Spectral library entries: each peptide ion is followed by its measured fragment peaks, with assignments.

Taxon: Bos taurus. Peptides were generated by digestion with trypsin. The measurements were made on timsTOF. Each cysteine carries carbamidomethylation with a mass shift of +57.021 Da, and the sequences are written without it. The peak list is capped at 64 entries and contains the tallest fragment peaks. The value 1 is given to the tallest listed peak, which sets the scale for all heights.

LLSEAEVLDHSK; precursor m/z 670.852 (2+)
BEGIN PEAKS
100.873: 0.065
189.091: 0.099
217.081: 0.062 [int. SE]
227.172: 0.080 [b2]
286.850: 0.086
296.194: 0.081 [b3-H2O]
313.157: 0.062
320.793: 0.081
353.192: 0.067 [y3-H2O]
358.135: 0.055
359.178: 0.080
366.173: 0.056 [int. LDH]
371.203: 0.218 [y3]
372.204: 0.254
373.849: 0.076
407.279: 0.091
428.968: 0.061
431.721: 0.106
447.702: 0.091
455.725: 0.054
459.053: 0.053
468.723: 0.053
476.913: 0.095
479.879: 0.078
481.907: 0.058
486.230: 0.117 [y4]
519.812: 0.065
525.869: 0.069
530.232: 0.057
537.835: 0.058
542.895: 0.054
557.770: 0.128 [y10(2+)]
558.274: 0.129 [y10(2+) isotope]
563.284: 0.072
563.948: 0.072
581.295: 0.108 [y5-H2O]
583.294: 0.058
583.834: 0.073
584.782: 0.053
588.849: 0.057
589.840: 0.059
594.284: 0.063
595.280: 0.071
599.310: 0.624 [y5]
605.805: 0.064 [y11-NH3(2+)]
616.848: 0.055
619.303: 0.062
634.785: 0.081
637.324: 0.060
662.848: 0.068
681.312: 0.063
698.383: 0.239 [y6]
709.306: 0.067
744.339: 0.067
827.424: 0.206 [y7]
828.430: 0.306
853.397: 0.103
854.347: 0.076
881.398: 0.171
898.454: 0.647 [y8]
899.494: 0.057
1027.489: 0.316 [y9]
1114.524: 1.000 [y10]
1228.613: 0.053
END PEAKS
ID confidence: confident, 99%